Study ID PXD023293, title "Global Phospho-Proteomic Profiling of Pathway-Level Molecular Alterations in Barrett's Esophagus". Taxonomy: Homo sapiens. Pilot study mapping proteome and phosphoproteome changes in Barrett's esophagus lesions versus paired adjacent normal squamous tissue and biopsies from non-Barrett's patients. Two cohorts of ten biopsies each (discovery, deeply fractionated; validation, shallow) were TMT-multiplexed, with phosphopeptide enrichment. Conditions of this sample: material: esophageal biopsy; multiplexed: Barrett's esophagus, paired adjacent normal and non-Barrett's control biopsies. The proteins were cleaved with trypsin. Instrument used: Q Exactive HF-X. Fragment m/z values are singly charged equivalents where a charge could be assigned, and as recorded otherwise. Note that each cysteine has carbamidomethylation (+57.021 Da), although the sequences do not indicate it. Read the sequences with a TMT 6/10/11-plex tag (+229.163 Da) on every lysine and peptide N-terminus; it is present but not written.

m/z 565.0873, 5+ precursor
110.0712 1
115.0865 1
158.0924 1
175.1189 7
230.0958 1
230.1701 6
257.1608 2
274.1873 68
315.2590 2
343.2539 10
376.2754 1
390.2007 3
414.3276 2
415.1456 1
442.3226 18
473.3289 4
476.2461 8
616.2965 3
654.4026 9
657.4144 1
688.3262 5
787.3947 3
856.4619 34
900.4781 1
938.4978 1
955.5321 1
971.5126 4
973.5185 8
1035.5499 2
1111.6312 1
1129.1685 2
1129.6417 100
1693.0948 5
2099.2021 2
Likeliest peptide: CPEPCPPPKCPEPCPSPK
Certainty: fairly confident
Theoretical neutral mass: 2820.4040 Da | Bonds covered: 5 of 17 | Organism: Homo sapiens | Residues the ladder does not order: P2-E3, P4-C14, P15-S16
Labelled peaks:
230.1701	whole tag
473.3289	y2
616.2965	b3
390.2007	b1
657.4144	y4
376.2754	y1